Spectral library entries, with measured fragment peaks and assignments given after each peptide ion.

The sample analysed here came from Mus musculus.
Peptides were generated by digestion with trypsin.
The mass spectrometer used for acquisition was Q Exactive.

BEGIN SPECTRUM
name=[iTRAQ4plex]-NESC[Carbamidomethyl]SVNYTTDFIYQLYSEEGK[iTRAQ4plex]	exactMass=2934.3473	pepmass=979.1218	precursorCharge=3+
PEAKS
1. 1415.587 1913 b11
2. 1260.622 1877 y9
3. 1181.501 659 b9-18
4. 1098.460 3476 b8
5. 1097.565 1103 y8
6. 1080.542 1255 y8-17
7. 1070.470 924 a8
8. 969.501 3891 y7
9. 935.401 9833 b7
10. 907.406 665 a7
11. 856.417 7709 y6
12. 838.403 1002 y6-18
13. 821.358 5068 b6
14. 803.348 4748 b6-18
15. 793.362 1258 a6
16. 722.290 5395 b5
17. 704.279 4057 b5-18
18. 694.294 749 a5
19. 693.354 7216 y5
20. 675.344 772 y5-18
21. 641.778 771
22. 635.258 2907 b4
23. 631.281 937
24. 617.247 920 b4-18
25. 613.269 824
26. 607.262 871 a4
27. 606.322 3003 y4
28. 600.260 979
29. 591.748 964
30. 588.311 1612 y4-18
31. 549.736 3047
32. 544.249 976
33. 477.279 4780 y3
34. 475.226 2106 b3
35. 459.268 2071 y3-18
36. 457.215 682 b3-18
37. 405.213 1494 internal IYQ
38. 402.178 613
39. 388.194 1688 b2
40. 364.150 698 internal TDF
41. 361.151 624
42. 348.236 9999 y2
43. 318.129 1318 internal TTD
44. 300.118 1301 internal TTD-18
45. 292.129 3403 internal YQ
46. 291.215 4138 y1
47. 278.113 1278 internal NY
48. 275.102 617
49. 265.118 759 internal YT
50. 263.103 701 internal DF
51. 259.152 1007 b1
52. 250.118 1003 internal NY-28
53. 249.159 991
54. 235.108 779 internal DF-28
55. 233.165 804
56. 228.182 690
57. 217.082 1296 internal ES
58. 214.155 665
59. 185.092 1142
60. 181.097 1241
61. 159.092 793
62. 145.109 1644 cleaved tag
63. 136.076 9325 Imm-Y
64. 120.081 4697 Imm-F
END SPECTRUM
P(correct): 0.99

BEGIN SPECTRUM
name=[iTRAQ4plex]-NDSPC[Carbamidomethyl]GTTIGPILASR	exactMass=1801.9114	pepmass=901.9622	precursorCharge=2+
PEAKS
1. 1658.818 2266
2. 1641.801 690
3. 1544.777 1022 y15
4. 1429.745 4483 y14
5. 1342.714 7772 y13
6. 1325.697 700 y13-17
7. 1324.703 569 y13-18
8. 1298.688 850
9. 1251.715 559
10. 1245.662 2202 y12
11. 1147.515 718 b10
12. 1085.631 3844 y11
13. 1072.483 570 b9-18
14. 1028.611 1779 y10
15. 977.409 721 b8
16. 959.401 1411 b8-18
17. 941.391 681
18. 927.562 2830 y9
19. 876.366 643 b7
20. 858.351 1050 b7-18
21. 826.514 2378 y8
22. 775.317 632 b6
23. 718.295 990 b5
24. 713.430 5988 y7
25. 696.404 1490 y7-17
26. 690.298 745 a5
27. 656.408 2093 y6
28. 639.385 627 y6-17
29. 558.265 628 b4
30. 499.196 904
31. 481.187 542
32. 461.211 4950 b3
33. 452.286 666
34. 446.271 1800 y4
35. 443.201 3474 b3-18
36. 433.216 2869 a3
37. 429.245 661 y4-17
38. 424.290 665
39. 416.190 561
40. 416.159 802 internal PC[Carbamidomethyl]GT
41. 398.149 911
42. 381.250 876 internal IGPI
43. 374.179 9999 b2
44. 353.254 952
45. 333.188 1651 y3
46. 324.228 616 internal PIL
47. 316.161 642 y3-17
48. 315.111 558 internal PC[Carbamidomethyl]G
49. 302.195 1346
50. 268.166 1391 internal IGP
51. 262.151 1054 y2
52. 259.152 4188 b1
53. 258.090 970 internal PC[Carbamidomethyl]
54. 245.124 963 y2-17
55. 240.171 903
56. 231.157 1348 a1
57. 230.096 717 internal PC[Carbamidomethyl]-28
58. 211.144 926 internal PI
59. 183.149 1385 internal PI-28
60. 175.119 3659 y1
61. 162.135 769
62. 158.092 906 y1-17
63. 155.082 671 internal GP
64. 145.108 2476 cleaved tag
END SPECTRUM
P(correct): 0.99

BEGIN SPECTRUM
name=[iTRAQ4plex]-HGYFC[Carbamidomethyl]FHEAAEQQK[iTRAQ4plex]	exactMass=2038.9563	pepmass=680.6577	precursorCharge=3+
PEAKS
1. 1084.552 832 y8
2. 1078.416 899
3. 956.422 1726 b6
4. 947.492 1885 y7
5. 928.424 974 a6
6. 865.412 617
7. 818.450 3426 y6
8. 812.314 780
9. 809.353 1664 b5
10. 806.403 702
11. 781.361 619 a5
12. 747.412 2034 y5
13. 718.343 2004
14. 695.371 1342
15. 676.375 1412 y4
16. 658.366 700 y4-18
17. 649.321 2117 b4
18. 639.323 718
19. 621.328 662 a4
20. 612.266 891
21. 601.268 784
22. 556.286 1703
23. 547.333 949 y3
24. 535.341 1340
25. 533.247 1328
26. 530.305 2631 y3-17
27. 529.320 902 y3-18
28. 502.253 1668 b3
29. 487.264 3935
30. 474.267 989
31. 466.282 1727
32. 465.278 1013
33. 460.254 963
34. 459.268 2686
35. 419.274 1603 y2
36. 404.299 2096
37. 402.246 2053 y2-17
38. 401.264 876 y2-18
39. 391.182 718
40. 388.195 3700
41. 378.246 1406
42. 362.252 1230
43. 359.674 656
44. 358.152 649
45. 340.140 912
46. 331.172 602
47. 291.215 9999 y1
48. 282.168 648 b1
49. 267.108 1227 internal HE
50. 257.140 585
51. 246.157 847
52. 240.098 898
53. 239.114 945 internal HE-28
54. 228.181 919
55. 195.087 1438
56. 182.072 666
57. 179.064 639
58. 175.119 873
59. 145.108 3521 cleaved tag
60. 136.076 646 Imm-Y
61. 133.043 1179 Imm-C(cam)
62. 120.081 3309 Imm-F
63. 110.071 8641 Imm-H
64. 101.071 708 Imm-Q
END SPECTRUM
P(correct): 0.99

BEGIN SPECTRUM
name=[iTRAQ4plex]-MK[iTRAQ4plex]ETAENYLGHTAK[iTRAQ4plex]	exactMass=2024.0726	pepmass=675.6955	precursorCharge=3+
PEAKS
1. 1255.624 857 b8
2. 1227.629 696 a8
3. 1205.588 608
4. 1092.561 4597 b7
5. 1091.560 407
6. 978.518 2290 b6
7. 950.531 407
8. 948.458 674
9. 849.476 1584 b5
10. 831.467 463 b5-18
11. 817.418 552
12. 778.439 966 b4
13. 770.466 1257 y6
14. 760.428 1310 b4-18
15. 677.391 2048 b3
16. 657.381 4792 y5
17. 649.396 569 a3
18. 639.370 1090 y5-18
19. 628.316 1204 b8^2
20. 614.318 1269
21. 605.806 820
22. 600.360 1620 y4
23. 582.349 942 y4-18
24. 548.348 1089 b2
25. 546.784 9999 b7^2
26. 546.286 1031
27. 538.272 1500 b7-17^2
28. 537.778 710 b7-18^2
29. 532.787 1009
30. 524.273 622
31. 520.352 433 a2
32. 489.763 4848 b6^2
33. 489.262 463
34. 475.765 1108
35. 473.285 898
36. 463.300 8373 y3
37. 445.289 1178 y3-18
38. 425.241 2058 b5^2
39. 419.273 515
40. 416.236 417 b5-18^2
41. 411.244 1001
42. 389.722 1723 b4^2
43. 380.717 865 b4-18^2
44. 375.725 589
45. 362.252 7367 y2
46. 339.198 1156 b3^2
47. 329.194 554 y5^2
48. 325.201 496
49. 320.188 1133 y5-18^2
50. 301.201 433
51. 300.683 1115 y4^2
52. 296.135 921 internal GHT
53. 291.678 1787 y4-18^2
54. 291.215 6293 y1
55. 278.126 456 internal GHT-18
56. 250.118 600
57. 239.114 652 internal HT
58. 228.182 801
59. 195.088 2341 internal GH
60. 178.061 438
61. 167.093 1191 internal GH-28
62. 145.109 2223 cleaved tag
63. 136.076 4909 Imm-Y
64. 110.071 4419 Imm-H
END SPECTRUM
P(correct): 0.99

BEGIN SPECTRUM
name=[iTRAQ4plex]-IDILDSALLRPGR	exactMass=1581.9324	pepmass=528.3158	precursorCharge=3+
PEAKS
1. 1080.617 651 y10-17
2. 984.559 562 y9
3. 967.533 1466 y9-17
4. 941.543 380
5. 924.529 420
6. 872.485 519 b7
7. 869.531 469 y8
8. 866.422 544
9. 854.475 716 b7-18
10. 852.506 919 y8-17
11. 828.458 537
12. 801.448 706 b6
13. 783.438 744 b6-18
14. 765.474 589 y7-17
15. 719.923 6412
16. 719.368 459
17. 718.364 444
18. 716.452 472
19. 715.438 494
20. 714.417 2181 b5
21. 713.429 726
22. 694.437 1548 y6-17
23. 663.381 5859 y12^2
24. 649.343 549
25. 616.378 1822
26. 605.867 4772 y11^2
27. 599.390 1014 b4
28. 598.378 505 y5
29. 594.315 455
30. 592.322 541
31. 581.352 2428 y5-17
32. 558.796 372
33. 549.325 2230 y10^2
34. 538.346 387
35. 522.280 376
36. 521.285 668
37. 492.783 1025 y9^2
38. 486.305 2395 b3
39. 485.292 387 y4
40. 468.268 1181 y4-17
41. 458.309 1099 a3
42. 435.269 9999 y8^2
43. 422.256 534
44. 391.754 406 y7^2
45. 387.188 386 internal LDSA
46. 373.220 3408 b2
47. 345.224 614 a2
48. 342.202 790 internal DIL
49. 329.193 3356 y3
50. 312.166 791 y3-17
51. 291.215 904
52. 272.160 540 internal SAL
53. 258.193 597 b1
54. 232.140 460 y2
55. 230.198 440 a1
56. 229.118 1443 internal DI
57. 201.123 1716 internal DI-28
58. 199.181 537
59. 175.119 1656 y1
60. 159.092 386
61. 145.108 1894 cleaved tag
62. 136.076 364
63. 120.081 687
64. 102.055 481
END SPECTRUM
P(correct): 0.99